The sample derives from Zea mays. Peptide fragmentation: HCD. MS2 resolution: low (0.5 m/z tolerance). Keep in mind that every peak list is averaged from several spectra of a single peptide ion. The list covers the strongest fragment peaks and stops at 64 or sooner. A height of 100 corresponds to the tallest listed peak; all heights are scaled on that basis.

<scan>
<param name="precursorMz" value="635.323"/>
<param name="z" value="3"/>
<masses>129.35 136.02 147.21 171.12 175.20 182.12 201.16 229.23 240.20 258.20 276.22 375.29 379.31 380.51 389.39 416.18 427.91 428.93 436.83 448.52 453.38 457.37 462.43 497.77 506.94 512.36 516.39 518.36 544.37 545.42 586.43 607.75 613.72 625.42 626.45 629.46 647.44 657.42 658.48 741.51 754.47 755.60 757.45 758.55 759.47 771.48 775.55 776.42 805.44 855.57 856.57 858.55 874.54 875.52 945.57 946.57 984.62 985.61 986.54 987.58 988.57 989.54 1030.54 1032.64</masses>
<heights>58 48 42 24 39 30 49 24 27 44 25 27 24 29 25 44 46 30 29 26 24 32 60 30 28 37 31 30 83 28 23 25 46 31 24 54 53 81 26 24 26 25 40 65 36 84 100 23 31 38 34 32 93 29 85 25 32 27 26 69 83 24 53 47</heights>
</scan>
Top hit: RQMQLNTSAVQEELEK
Confidence: 99%
Modifications: none | Elemental formula: C78H134N24O29S | Calculated mass: 1902.9469 Da | Share of listed intensity explained: 42%
Peak labels: y1 = 147.21, y2 = 276.22, y3 = 389.39, b7²⁺ = 436.83, b9-H2O²⁺ = 506.94, y4 = 518.36, b4 = 544.37, b4 M+1 = 545.42, y5 = 647.44, b5 = 657.42, b5 M+1 = 658.48, b6-NH3 = 754.47, b13²⁺ = 758.55, b6 = 771.48, y6 = 775.55, y6 M+1 = 776.42, y7 = 874.54, y7 M+1 = 875.52, y8 = 945.57, y8 M+1 = 946.57, b9 = 1030.54, y9 = 1032.64